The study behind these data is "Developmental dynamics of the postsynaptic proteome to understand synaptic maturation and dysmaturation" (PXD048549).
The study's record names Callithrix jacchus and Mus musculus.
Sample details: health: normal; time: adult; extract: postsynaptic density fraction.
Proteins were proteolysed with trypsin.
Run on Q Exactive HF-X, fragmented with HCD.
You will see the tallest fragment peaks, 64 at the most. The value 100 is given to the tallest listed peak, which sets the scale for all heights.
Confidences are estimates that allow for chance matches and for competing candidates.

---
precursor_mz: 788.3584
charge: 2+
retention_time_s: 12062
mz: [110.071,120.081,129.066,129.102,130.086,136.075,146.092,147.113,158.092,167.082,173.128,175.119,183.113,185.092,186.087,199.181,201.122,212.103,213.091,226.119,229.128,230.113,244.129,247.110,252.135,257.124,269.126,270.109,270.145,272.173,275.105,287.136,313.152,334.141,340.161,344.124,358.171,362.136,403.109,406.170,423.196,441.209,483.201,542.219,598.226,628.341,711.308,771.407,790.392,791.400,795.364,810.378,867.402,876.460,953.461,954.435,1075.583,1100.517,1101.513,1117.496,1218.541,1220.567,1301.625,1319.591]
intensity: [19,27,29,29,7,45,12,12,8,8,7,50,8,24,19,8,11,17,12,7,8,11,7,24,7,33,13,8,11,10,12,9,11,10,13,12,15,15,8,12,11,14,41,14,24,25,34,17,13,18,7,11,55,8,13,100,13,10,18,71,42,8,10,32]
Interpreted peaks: 954.435 is y8 | 1117.496 is y9 | 867.402 is y7 | 175.119 is y1 | 136.075 is immonium Y | 1218.541 is y10 | 483.201 is y3 | 711.308 is y5 | 257.124 is b3 | 1319.591 is y11 | 129.066 is b2 | 120.081 is immonium F | 598.226 is y4 | 186.087 is int(GQ) | 212.103 is int(QT-H2O) | 358.171 is b4 | 441.209 is b5-H2O | 340.161 is b4-H2O | 269.126 is int(GQT-H2O) | 810.378 is y6 | 230.113 is int(QT) | 287.136 is int(GQT) | 229.128 is a3 | 158.092 is y1-NH3 | 226.119 is int(SGV-H2O) | 244.129 is int(SGV)
Call: AGQTTYSGVIDC[+58.0055]FR (prob. 99%)
Modified residues: carboxymethylation on C12; Calculated monoisotopic mass: 1574.7035 Da; Precursor mass error: -0.8 ppm; Backbone bonds with an ion: 11 of 13; Observed mass: 1574.702 Da
Apparently also in the isolation window: LC[+58.0055]SLFYTNEEVAK/2 at m/z 787.88, with 147.113 is y1 | 275.105 is b2 | 362.136 is b3 | 790.392 is y7 | 953.461 is y8 | 1100.517 is y9